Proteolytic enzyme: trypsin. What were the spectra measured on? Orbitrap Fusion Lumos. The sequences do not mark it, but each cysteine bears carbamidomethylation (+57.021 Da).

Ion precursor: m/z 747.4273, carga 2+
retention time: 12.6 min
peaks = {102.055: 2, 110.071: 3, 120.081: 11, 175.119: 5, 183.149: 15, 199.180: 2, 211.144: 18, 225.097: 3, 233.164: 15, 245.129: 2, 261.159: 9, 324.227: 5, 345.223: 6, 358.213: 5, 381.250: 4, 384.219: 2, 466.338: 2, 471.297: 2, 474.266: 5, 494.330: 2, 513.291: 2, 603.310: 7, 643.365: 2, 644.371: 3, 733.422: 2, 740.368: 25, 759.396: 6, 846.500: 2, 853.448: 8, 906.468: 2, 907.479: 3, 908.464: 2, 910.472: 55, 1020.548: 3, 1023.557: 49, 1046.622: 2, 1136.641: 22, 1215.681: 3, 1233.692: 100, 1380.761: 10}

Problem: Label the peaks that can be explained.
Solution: {"imm(E)": 102.055, "imm(H)": 110.071, "imm(F)": 120.081, "y1": 175.119, "int(PL-CO)": 183.149, "int(PL)": 211.144, "a2": 233.164, "int(FP)": 245.129, "b2": 261.159, "int(PLL)": 324.227, "y3": 345.223, "b3": 358.213, "int(PLLG)": 381.250, "b4": 471.297, "y4": 474.266, "int(PLLGL)": 494.330, "y5": 603.310, "y6": 740.368, "y7": 853.448, "y8": 910.472, "y9": 1023.557, "y10": 1136.641, "y11-H2O": 1215.681, "y11": 1233.692, "y12": 1380.761}

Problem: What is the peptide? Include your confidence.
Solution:
1. IFPLLGLHEEGLR | almost certain